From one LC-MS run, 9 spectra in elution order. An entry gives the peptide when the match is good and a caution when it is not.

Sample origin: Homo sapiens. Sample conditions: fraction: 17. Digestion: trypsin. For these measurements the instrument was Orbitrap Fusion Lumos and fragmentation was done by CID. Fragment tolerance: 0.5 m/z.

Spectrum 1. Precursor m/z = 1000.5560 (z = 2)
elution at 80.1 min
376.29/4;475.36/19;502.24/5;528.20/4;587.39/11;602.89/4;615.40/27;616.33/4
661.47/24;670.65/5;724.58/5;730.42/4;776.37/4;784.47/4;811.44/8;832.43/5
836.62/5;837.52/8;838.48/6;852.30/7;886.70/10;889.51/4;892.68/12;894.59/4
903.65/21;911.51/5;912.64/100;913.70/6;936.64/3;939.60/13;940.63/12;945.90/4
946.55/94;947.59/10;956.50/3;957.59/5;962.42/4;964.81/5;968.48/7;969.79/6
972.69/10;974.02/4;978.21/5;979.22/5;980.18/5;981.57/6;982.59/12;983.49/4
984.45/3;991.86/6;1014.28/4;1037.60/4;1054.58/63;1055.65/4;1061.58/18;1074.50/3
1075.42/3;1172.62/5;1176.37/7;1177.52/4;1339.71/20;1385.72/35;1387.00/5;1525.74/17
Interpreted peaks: y1 = 376.29; y2 = 475.36; y4 = 661.47; y5 = 776.37; y6 = 889.51; y7 = 946.55; y8 = 1061.58; y11 = 1385.72; b3 = 502.24; b4 = 615.40; b6 = 811.44; b7 = 939.60; b8 = 1054.58; b11 = 1339.71; b13 = 1525.74; y9-17 = 1172.62; b8-17 = 1037.60; a4 = 587.39; a7 = 911.51; b4+i = 616.33; y7+i = 947.59; b8+i = 1055.65
Best hit: [+229.1629]-TNGLPVQN[+0.9840]GIDADVK[+229.1629] (confidence 99%)

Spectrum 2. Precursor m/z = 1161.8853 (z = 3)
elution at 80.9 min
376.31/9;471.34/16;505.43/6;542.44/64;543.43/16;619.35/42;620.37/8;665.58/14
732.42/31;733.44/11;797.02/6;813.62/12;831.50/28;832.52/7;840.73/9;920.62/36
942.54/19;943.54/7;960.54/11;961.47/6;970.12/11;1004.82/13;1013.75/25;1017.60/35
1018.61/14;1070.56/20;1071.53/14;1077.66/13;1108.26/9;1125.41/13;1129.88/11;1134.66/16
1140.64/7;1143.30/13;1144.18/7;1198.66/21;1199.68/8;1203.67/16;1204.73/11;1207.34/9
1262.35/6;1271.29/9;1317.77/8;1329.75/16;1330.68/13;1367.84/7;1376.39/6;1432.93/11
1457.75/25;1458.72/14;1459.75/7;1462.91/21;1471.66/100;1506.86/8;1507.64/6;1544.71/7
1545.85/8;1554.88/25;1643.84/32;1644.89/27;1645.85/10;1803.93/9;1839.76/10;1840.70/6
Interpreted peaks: y1 = 376.31; y2 = 505.43; y3 = 619.35; y4 = 732.42; y5 = 831.50; y6 = 960.54; y7 = 1017.60; y9 = 1203.67; y12(2+) = 797.02; y13(2+) = 840.73; y14 = 1839.76; y14(2+) = 920.62; y15(2+) = 970.12; y16(2+) = 1013.75; y17(2+) = 1077.66; y18(2+) = 1143.30; y19(2+) = 1207.34; y20(2+) = 1271.29; y25(2+) = 1506.86; b2 = 471.34; b3 = 542.44; b7 = 942.54; b8 = 1070.56; b9 = 1198.66; b10 = 1329.75; b10(2+) = 665.58; b11 = 1457.75; b12 = 1544.71; b13 = 1643.84; b14 = 1803.93; b18(2+) = 1140.64; b23(2+) = 1376.39; b24(2+) = 1432.93; y10 or b22-18(2+) = 1317.77; b3+i = 543.43; y3+i = 620.37; y4+i = 733.44; y5+i = 832.52; y6+i = 961.47; y7+i = 1018.61; b8+i = 1071.53; b9+i = 1199.68; y9+i = 1204.73; b10+i = 1330.68; b11+i = 1458.72; b13+i = 1644.89; y14+i = 1840.70
Best hit: [+229.1629]-QLAPGM[+15.9949]VQQMQSVC[+57.0215]SDC[+57.0215]NGEGEVINEK[+229.1629] with an M+1 precursor (confidence 65%); or [+229.1629]-QLAP[+15.9949]GMVQQMQSVC[+57.0215]SDC[+57.0215]NGEGEVINEK[+229.1629] with an M+1 precursor (confidence 35%)

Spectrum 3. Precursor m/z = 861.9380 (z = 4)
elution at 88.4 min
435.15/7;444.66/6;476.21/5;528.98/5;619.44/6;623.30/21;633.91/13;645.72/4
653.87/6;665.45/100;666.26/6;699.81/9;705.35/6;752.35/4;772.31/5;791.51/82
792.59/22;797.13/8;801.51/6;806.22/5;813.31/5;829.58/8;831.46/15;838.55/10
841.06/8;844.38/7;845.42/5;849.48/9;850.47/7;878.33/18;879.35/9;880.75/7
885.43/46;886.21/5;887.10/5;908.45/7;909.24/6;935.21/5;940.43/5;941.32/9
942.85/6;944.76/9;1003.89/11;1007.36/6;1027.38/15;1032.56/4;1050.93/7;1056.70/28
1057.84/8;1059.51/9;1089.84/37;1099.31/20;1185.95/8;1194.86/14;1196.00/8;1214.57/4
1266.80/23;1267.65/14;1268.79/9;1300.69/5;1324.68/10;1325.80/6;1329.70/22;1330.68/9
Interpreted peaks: y3 = 435.15; y7 = 878.33; y11 = 1329.70; y11(2+) = 665.45; y13(2+) = 752.35; y16(2+) = 908.45; y20(2+) = 1089.84; y22(2+) = 1194.86; b5 = 623.30; b7 = 791.51; b10 = 1056.70; b12 = 1266.80; y10-18 = 1214.57; b7+i = 792.59; y7+i = 879.35; b10+i = 1057.84; b12+i = 1267.65; y11+i = 1330.68
Best hit: [+229.1629]-AGPPAPAPPAPIPPPAPSQSSPPEQPQSMEMR with an M+1 precursor (confidence 90%)

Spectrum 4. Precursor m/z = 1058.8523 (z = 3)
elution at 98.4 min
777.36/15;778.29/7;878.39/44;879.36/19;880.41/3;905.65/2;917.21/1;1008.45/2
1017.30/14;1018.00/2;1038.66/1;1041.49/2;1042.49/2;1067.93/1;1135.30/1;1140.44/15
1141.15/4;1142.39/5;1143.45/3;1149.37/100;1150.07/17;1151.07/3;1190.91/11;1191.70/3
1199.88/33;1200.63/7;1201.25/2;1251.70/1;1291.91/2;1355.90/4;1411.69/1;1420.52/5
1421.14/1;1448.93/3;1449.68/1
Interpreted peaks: y7 = 777.36; y8 = 878.39; y9 = 1041.49; y10 = 1142.39; b18(2+) = 1017.30; b20(2+) = 1149.37; b21(2+) = 1199.88; b23(2+) = 1291.91; b24(2+) = 1355.90; b25(2+) = 1420.52; b26(2+) = 1448.93; b21-18(2+) = 1190.91; b20-18(2+) or b20-17(2+) = 1140.44; y7+i = 778.29; y8+i = 879.36; y9+i = 1042.49; y10+i = 1143.45
Best hit: [+229.1629]-GLVEPVNVVDNGDGTHTVTYTPSQEGPY (confidence 90%)

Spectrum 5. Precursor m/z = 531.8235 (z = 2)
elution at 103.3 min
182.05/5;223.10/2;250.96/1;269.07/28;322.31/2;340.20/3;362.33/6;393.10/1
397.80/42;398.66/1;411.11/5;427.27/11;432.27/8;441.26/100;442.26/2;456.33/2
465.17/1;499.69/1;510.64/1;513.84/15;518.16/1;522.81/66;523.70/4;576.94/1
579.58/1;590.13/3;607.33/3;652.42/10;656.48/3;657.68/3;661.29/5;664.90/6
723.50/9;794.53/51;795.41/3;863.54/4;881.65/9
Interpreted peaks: y1 = 182.05; y2 = 269.07; y3 = 340.20; y4 = 411.11; y6 = 607.33; b2 = 456.33; b4 = 652.42; b5 = 723.50; b6 = 794.53; b7 = 881.65; b7-18 = 863.54; parent-18(2+) = 522.81; b6+i = 795.41
Best hit: [+229.1629]-ILPVAASY (confidence 99%)

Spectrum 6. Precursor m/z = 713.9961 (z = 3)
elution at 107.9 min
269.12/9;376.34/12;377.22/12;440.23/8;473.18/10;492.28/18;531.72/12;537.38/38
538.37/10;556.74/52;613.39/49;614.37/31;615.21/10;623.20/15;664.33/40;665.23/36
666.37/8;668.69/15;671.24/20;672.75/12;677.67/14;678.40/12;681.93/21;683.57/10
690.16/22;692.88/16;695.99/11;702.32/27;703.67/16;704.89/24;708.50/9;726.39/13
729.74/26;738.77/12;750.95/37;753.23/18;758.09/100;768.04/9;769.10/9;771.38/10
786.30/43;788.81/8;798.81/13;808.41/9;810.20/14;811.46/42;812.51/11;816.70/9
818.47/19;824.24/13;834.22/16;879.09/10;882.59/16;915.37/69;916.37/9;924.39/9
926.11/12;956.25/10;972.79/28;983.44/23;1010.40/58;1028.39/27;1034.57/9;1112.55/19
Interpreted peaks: y5 = 671.24; y6 = 786.30; y7 = 915.37; y8 = 1028.39; y12(2+) = 738.77; b2 = 492.28; b4 = 664.33; b5 = 811.46; b8 = 1112.55; b8(2+) = 556.74; b9(2+) = 613.39; b13(2+) = 882.59; b14(2+) = 926.11; b7 or b15(2+) = 983.44; b5+i = 812.51; y7+i = 916.37
Best hit: [+229.1629]-YVTAFN[+0.9840]GELEDYMSDR (confidence 90%)

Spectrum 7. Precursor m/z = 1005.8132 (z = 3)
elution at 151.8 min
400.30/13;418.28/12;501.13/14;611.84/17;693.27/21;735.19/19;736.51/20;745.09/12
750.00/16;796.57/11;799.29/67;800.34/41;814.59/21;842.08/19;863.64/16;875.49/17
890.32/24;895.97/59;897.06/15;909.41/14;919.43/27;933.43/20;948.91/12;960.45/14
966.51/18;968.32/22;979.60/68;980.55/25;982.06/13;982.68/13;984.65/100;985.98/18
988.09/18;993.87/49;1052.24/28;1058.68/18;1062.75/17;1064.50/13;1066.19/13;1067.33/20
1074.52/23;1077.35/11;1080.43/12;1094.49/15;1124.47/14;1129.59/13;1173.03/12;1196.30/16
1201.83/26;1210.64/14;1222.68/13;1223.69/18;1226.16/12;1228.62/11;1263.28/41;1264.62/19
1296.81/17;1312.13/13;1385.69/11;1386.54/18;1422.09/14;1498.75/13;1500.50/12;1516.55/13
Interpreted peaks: y6 = 799.29; y6(2+) = 400.30; y12 = 1516.55; b6 = 979.60; b8 = 1222.68; b9 = 1385.69; b10 = 1498.75; b11(2+) = 814.59; b15(2+) = 1052.24; y10-17 = 1210.64; y12-18(2+) or b10(2+) = 750.00; y6+i = 800.34; b6+i = 980.55
Best hit: [+229.1629]-LLTC[+57.0215]YVQDYLEC[+57.0215]VESLPHDM[+15.9949]QR with an M+1 precursor (confidence 55%)

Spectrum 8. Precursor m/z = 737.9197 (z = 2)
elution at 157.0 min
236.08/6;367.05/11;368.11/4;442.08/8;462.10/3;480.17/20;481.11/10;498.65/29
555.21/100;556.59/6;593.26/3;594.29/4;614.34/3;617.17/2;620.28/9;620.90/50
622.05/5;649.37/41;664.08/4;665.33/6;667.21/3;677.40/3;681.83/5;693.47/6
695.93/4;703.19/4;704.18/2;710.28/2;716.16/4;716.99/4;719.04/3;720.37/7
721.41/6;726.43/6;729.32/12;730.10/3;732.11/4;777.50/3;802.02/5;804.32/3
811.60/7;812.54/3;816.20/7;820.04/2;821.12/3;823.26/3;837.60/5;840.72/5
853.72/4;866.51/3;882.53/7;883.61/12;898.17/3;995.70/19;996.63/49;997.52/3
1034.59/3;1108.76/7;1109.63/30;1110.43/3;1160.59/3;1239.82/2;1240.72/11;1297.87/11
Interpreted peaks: y2 = 236.08; y3 = 367.05; y4 = 480.17; y5 = 593.26; y7 = 777.50; b5 = 811.60; b6 = 882.53; b7 = 995.70; b8 = 1108.76; b9 = 1239.82; y4-18 = 462.10; y3+i = 368.11; b5+i = 812.54
Best hit: [+229.1629]-IVQQIAILMGC[+57.0215] (confidence 90%)

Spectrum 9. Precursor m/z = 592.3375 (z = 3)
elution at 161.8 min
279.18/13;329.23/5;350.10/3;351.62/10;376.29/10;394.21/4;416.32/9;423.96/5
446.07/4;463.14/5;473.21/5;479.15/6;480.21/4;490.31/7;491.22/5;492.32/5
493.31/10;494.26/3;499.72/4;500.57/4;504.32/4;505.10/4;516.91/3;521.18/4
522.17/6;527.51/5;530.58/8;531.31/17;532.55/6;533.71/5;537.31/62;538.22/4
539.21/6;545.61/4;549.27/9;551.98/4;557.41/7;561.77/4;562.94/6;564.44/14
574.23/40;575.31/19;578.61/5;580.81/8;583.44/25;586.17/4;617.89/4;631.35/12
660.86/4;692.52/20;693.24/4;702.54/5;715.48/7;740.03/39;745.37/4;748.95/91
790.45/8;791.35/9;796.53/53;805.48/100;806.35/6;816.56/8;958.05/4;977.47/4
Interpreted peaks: y2 = 279.18; y6 = 715.48; y7 = 816.56; b4 = 631.35; b5 = 702.54; b6(2+) = 416.32; b8(2+) = 530.58; b11(2+) = 692.52; b12(2+) = 748.95; b13(2+) = 805.48; b12-18(2+) = 740.03; b13-18(2+) = 796.53; a3 = 490.31
Best hit: [+229.1629]-C[+57.0215]GAIAEQTPILLLF (confidence 90%)